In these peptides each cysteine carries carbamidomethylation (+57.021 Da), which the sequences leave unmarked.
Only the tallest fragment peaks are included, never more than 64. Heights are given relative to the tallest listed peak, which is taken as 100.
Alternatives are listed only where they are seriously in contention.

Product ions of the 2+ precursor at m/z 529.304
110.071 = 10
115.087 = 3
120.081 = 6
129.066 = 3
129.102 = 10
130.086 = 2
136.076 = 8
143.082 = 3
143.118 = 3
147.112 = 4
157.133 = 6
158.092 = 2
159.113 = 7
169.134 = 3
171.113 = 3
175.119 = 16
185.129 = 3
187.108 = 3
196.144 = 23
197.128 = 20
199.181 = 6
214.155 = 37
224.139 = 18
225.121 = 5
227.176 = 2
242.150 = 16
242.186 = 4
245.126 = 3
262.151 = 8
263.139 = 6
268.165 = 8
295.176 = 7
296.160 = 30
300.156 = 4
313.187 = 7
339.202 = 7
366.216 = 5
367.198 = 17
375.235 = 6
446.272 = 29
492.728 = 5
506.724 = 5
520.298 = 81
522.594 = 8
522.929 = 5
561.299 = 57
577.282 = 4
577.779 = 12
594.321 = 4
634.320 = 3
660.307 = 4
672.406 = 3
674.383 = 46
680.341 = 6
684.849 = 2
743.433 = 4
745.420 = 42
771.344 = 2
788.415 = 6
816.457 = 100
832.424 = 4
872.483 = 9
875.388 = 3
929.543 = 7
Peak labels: int(AA-CO) at 115.087, int(AA) at 143.082, int(LA-CO) at 157.133, y1-NH3 at 158.092, y1 at 175.119, int(LA) at 185.129, a2 at 214.155, b2-H2O at 224.139, b2-NH3 at 225.121, b2 at 242.150, y2-NH3 at 245.126, y2 at 262.151, b3-H2O at 295.176, b3-NH3 at 296.160, int(ALD) at 300.156, b3 at 313.187, b4-H2O at 366.216, b4-NH3 at 367.198, y3 at 375.235, y4 at 446.272, parent-H2O(2+) at 520.298, y5 at 561.299, b6-H2O at 594.321, y6 at 674.383, y7 at 745.420, y8 at 816.457, y9 at 929.543
Shortlist:
1. QLAALDAISR: very high
Theoretical neutral mass: 1056.5928 Da; Backbone bonds with an ion: 9 of 9; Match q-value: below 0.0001

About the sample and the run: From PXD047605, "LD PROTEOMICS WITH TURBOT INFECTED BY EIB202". Species of origin: Scophthalmus maximus. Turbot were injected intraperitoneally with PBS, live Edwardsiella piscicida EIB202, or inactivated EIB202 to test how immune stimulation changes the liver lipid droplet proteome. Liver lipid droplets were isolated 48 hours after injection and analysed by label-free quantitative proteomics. Conditions of this sample: material: liver lipid droplets; time: 48 hours post-injection; treatment: PBS injection (control). Protease: trypsin. Fragmentation was carried out by HCD, with Q Exactive HF as the instrument.